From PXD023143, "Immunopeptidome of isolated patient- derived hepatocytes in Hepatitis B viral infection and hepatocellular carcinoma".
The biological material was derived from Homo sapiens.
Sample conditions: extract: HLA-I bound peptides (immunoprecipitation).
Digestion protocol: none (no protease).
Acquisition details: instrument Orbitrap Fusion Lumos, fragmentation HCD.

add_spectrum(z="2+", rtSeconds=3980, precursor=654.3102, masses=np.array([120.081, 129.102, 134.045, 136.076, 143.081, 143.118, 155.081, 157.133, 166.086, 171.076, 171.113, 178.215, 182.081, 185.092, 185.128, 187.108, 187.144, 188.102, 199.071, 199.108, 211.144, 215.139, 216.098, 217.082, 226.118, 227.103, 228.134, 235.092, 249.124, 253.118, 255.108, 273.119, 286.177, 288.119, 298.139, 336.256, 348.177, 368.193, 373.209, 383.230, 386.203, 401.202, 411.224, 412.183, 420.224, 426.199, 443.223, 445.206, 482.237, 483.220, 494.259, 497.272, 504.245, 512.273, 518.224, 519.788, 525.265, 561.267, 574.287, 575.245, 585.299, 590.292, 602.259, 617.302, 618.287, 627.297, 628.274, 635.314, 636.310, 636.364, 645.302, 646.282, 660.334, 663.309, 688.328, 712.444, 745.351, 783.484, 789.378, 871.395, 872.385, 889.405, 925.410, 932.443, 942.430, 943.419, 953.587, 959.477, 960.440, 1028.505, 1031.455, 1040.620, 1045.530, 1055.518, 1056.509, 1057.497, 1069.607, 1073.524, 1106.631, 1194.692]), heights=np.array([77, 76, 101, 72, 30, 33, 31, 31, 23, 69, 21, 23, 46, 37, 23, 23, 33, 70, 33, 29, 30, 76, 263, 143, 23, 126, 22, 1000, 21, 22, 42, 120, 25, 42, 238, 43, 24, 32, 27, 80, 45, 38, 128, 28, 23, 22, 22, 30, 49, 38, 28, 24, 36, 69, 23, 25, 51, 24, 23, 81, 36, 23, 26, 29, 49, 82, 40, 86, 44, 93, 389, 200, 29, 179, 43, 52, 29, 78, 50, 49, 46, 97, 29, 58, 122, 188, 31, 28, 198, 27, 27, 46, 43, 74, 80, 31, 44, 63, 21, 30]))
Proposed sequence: NTGLGGYPEAITD 0.99
Modified residues: none
Elemental formula: C56H86N14O22
Calculated monoisotopic mass: 1306.6041 Da
Error: +1.3 ppm
Intensity explained: 71%
Annotation: 134.045 -> y_1 | 235.092 -> y_2 | 348.177 -> y_3 | 645.302 -> y_6 | 216.098 -> b_2 | 273.119 -> b_3 | 386.203 -> b_4 | 443.223 -> b_5 | 663.309 -> b_7 | 889.405 -> b_9 | 960.440 -> b_10 | 1073.524 -> b_11 | 217.082 -> y_2-H2O | 401.202 -> y_4-H2O | 627.297 -> y_6-H2O | 199.071 -> b_2-NH3 | 255.108 -> b_3-H2O | 368.193 -> b_4-H2O | 426.199 -> b_5-NH3 | 482.237 -> b_6-H2O | 483.220 -> b_6-NH3 | 646.282 -> b_7-NH3 | 871.395 -> b_9-H2O | 872.385 -> b_9-NH3 | 942.430 -> b_10-H2O | 943.419 -> b_10-NH3 | 1055.518 -> b_11-H2O | 1056.509 -> b_11-NH3 | 188.102 -> a_2 | 635.314 -> a_7 | 932.443 -> a_10 | 1045.530 -> a_11 | 143.118 -> int(GL-CO) | 157.133 -> int(AI-CO) | 171.113 -> int(GL) | 185.128 -> int(AI) | 187.144 -> int(IT-CO) | 199.108 -> int(PE-CO) | 215.139 -> int(IT) | 227.103 -> int(PE) | 228.134 -> int(GLG) | 286.177 -> int(AIT) | 298.139 -> int(PEA) | 411.224 -> int(PEAI) | 512.273 -> int(PEAIT) | 136.076 -> Imm-Y